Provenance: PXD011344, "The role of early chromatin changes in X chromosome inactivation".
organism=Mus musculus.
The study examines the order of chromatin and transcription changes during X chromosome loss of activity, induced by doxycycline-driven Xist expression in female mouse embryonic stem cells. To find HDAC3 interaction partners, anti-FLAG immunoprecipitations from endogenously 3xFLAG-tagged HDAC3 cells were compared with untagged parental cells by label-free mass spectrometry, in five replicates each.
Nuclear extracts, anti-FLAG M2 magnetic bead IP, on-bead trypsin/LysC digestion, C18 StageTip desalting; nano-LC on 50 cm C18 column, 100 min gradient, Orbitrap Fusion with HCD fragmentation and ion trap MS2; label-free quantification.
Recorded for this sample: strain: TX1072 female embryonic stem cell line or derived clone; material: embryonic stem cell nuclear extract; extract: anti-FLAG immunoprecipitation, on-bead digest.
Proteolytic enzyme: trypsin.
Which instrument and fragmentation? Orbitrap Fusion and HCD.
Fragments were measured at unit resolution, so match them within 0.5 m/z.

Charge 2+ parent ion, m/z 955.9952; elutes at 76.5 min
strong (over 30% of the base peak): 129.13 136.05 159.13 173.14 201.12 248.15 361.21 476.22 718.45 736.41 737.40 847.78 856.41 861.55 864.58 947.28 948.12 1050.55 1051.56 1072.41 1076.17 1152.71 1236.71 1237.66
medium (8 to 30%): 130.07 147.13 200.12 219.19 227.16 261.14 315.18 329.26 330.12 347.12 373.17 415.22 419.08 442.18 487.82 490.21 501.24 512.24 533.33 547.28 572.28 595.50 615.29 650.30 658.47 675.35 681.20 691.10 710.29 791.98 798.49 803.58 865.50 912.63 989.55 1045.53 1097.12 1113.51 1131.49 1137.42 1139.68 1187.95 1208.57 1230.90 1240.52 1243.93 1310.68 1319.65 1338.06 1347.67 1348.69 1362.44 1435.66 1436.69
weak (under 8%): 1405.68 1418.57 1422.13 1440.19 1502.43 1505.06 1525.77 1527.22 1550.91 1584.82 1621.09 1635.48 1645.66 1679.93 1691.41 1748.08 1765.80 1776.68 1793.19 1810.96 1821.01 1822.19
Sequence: SLQFAQWWKPYDITK
Confidence: almost certain, 99%
Formula: C93H131N21O23
Mass error: +1.7 ppm
Matched intensity: 45%
Cleavages seen: 11 of 14
From protein: CWF19-like protein 2 (Cwf19l2, Q8BG79)
Protein positions: 869-883
Organism: Mus musculus
Precursor neutral mass: 1909.976 Da
Order taken from the database: F4-A5, P10-D12
Ions assigned:
736.41	y6
737.40	y6 13C
864.58	y7
476.22	b4 or y4
248.15	y2
173.14	a2
201.12	b2
129.13	y1-H2O
1050.55	y8
718.45	y11^2 or b11^2
1236.71	y9
159.13	imm(W)
947.28	p-H2O^2
136.05	imm(Y)
361.21	y3
861.55	b7
856.41	y13^2
329.26	b3
147.13	y1
865.50	y7 13C
912.63	y14^2
547.28	b5
675.35	b6
791.98	y12^2
658.47	b6-NH3
1347.67	y10-NH3
1348.69	y10-NH3 13C
1435.66	y11 or b11